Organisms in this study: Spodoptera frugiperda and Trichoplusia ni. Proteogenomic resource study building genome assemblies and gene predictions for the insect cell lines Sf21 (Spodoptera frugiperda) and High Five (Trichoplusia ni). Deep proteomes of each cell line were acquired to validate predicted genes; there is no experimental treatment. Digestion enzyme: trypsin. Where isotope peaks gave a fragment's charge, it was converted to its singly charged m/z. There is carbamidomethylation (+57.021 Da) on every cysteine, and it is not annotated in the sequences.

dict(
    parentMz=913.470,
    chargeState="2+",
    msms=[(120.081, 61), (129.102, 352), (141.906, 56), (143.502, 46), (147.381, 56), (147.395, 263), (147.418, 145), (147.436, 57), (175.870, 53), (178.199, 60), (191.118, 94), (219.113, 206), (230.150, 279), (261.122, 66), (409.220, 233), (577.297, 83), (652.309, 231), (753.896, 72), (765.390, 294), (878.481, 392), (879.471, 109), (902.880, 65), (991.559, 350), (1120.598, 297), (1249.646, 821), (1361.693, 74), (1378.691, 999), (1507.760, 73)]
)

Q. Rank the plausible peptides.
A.
  AFTKEEELLLQDFSR (confident)

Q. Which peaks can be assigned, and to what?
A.
ion	m/z
y11	1378.691
y10	1249.646
y7	878.481
y8	991.559
y9	1120.598
y6	765.390
int. TK	230.150
y3	409.220
y5	652.309
b2	219.113
a2	191.118
b5	577.297
y12^2+	753.896
imm F	120.081

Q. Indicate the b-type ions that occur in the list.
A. b2 and b5.

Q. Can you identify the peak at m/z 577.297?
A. The peak at m/z 577.297 comes from b5, that is, the first 5 residues (AFTKE), charge 1+.

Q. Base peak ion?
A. At m/z 1378.691: y11, corresponding to the last 11 residues (EEELLLQDFSR), charge 1+.